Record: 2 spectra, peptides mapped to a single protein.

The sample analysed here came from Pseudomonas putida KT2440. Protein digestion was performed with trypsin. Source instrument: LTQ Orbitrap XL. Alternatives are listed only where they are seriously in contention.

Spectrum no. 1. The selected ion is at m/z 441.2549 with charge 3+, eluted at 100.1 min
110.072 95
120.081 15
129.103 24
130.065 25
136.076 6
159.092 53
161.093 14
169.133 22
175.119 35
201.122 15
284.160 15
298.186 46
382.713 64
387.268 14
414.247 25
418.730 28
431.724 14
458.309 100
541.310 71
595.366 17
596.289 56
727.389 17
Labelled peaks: imm. H 110.072 | b2-NH3^2+ 120.081 | imm. W 159.092 | y1 175.119 | y5^2+ 298.186 | y6-NH3^2+ 382.713 | y3 387.268 | y4 458.309 | b5 541.310 | y5 595.366 | b6 727.389
Proposed sequence: RVGVEWHAVLR [secure]

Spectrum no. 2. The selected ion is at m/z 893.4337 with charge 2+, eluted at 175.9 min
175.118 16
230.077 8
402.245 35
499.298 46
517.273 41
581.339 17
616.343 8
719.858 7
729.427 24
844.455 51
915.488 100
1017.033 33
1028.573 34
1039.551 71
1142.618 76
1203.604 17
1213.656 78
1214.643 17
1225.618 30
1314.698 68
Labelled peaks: y1 175.118 | b2 230.077 | y4 402.245 | y5 517.273 | y6 616.343 | y7 729.427 | y8 844.455 | y9 915.488 | y10 1028.573 | y11 1142.618 | y12 1213.656 | y13 1314.698
Proposed sequence: DNNQTANLADLVDAGVR [probable]

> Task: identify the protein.
Peptidase (ydcP, Q88H64).

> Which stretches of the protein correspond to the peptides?
DNNQTANLADLVDAGVR (221-237), RVGVEWHAVLR (418-428).

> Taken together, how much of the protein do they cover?
28 of 666 residues covered (4%).